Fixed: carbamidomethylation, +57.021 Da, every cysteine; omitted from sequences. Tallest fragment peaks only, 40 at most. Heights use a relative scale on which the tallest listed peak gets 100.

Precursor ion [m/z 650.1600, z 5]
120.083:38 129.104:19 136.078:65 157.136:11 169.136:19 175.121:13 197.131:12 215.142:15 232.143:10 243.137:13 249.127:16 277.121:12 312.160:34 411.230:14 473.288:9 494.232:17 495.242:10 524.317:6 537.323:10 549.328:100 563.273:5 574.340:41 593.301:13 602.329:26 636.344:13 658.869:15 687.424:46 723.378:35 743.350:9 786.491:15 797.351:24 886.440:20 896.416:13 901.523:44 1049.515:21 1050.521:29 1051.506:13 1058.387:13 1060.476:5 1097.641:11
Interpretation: [+42.0106]-ALAQSRRDFAPPGQQKREAPVDVLTQIGR
Probability: 90%
Next best: none in contention
Mods: acetylation on the N-terminus
Intensity explained: 45%
Bond coverage: 8 of 28
Organism: Homo sapiens
Neutral mass: 3245.764 Da
Interpreted peaks:
120.083 38 Imm-F
129.104 19 n/a
136.078 65 n/a
157.136 11 n/a
169.136 19 n/a
175.121 13 y_1
197.131 12 n/a
215.142 15 n/a
232.143 10 y_2
243.137 13 n/a
249.127 16 n/a
277.121 12 n/a
312.160 34 internal PVD
411.230 14 internal PVDV
473.288 9 y_4
494.232 17 n/a
495.242 10 n/a
524.317 6 internal PVDVL
537.323 10 n/a
549.328 100 y_10++
563.273 5 n/a
574.340 41 y_5
593.301 13 n/a
602.329 26 n/a
636.344 13 n/a
658.869 15 n/a
687.424 46 y_6
723.378 35 n/a
743.350 9 n/a
786.491 15 y_7
797.351 24 n/a
886.440 20 n/a
896.416 13 n/a
901.523 44 y_8
1049.515 21 n/a
1050.521 29 n/a
1051.506 13 n/a
1058.387 13 n/a
1060.476 5 n/a
1097.641 11 y_10

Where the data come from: Sample origin: Homo sapiens. Fragment ions were generated by HCD.